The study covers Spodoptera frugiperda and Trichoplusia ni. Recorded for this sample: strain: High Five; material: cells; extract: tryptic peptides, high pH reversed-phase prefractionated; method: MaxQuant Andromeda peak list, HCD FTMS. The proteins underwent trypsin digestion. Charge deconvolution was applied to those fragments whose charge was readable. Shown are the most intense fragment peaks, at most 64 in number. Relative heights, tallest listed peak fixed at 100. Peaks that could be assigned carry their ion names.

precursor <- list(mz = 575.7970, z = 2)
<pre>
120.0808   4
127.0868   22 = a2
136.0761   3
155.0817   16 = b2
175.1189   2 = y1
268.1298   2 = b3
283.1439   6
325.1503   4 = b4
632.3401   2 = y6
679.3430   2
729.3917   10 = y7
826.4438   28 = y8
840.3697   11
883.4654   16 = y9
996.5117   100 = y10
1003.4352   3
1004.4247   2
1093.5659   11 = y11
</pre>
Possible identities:
1) GPP(ox)GPPGLTGER (confidence 0.90)
Mods: oxidation on P3; Molecular formula: C49H79N15O17; Calculated mass: 1149.5778 Da; Precursor mass error: +1.4 ppm; Intensity explained: 88%; Species: Trichoplusia ni